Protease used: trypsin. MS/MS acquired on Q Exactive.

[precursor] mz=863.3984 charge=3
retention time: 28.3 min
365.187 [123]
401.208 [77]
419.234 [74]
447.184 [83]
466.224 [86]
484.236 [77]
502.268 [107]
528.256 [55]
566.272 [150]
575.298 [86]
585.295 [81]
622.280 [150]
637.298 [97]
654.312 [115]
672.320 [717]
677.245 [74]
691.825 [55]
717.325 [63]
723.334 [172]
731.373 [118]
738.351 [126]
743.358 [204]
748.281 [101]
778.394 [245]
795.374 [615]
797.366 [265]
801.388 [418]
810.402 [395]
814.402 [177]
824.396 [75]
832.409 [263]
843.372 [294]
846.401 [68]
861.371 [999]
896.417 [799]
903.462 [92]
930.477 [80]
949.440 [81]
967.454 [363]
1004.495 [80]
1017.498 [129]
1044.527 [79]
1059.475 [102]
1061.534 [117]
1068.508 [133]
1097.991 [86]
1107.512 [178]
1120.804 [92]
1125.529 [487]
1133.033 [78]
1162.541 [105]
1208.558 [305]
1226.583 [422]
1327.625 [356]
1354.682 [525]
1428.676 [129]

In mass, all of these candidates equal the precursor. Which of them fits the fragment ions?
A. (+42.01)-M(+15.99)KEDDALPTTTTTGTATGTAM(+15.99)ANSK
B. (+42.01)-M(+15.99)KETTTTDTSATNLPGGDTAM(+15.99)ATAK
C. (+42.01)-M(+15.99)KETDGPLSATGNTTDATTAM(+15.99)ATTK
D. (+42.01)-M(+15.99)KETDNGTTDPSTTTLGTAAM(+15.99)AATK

It is A, (+42.01)-M(+15.99)KEDDALPTTTTTGTATGTAM(+15.99)ANSK.

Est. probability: 0.85
Other possibilities: M(+15.99)K(+42.01)EDDALPTTTTTGTATGTAM(+15.99)ANSK | 0.15
Labelled peaks (top candidate):
861.371 → b7
896.417 → y9
795.374 → y8
1125.529 → y12
1226.583 → y13
967.454 → y10
1327.625 → y14
1208.558 → y13-H2O
843.372 → b7-H2O
1107.512 → y12-H2O
723.334 → b13-H2O²⁺
622.280 → b11-H2O²⁺
566.272 → y5
1068.508 → y11
1428.676 → y15
738.351 → y7
731.373 → y8-CH4SO
1061.534 → y12-CH4SO
502.268 → y5-CH4SO
1059.475 → b9
748.281 → b6
637.298 → y6
903.462 → y10-CH4SO
949.440 → y10-H2O
484.236 → y10²⁺
401.208 → internal PTTT
419.234 → y4
677.245 → b5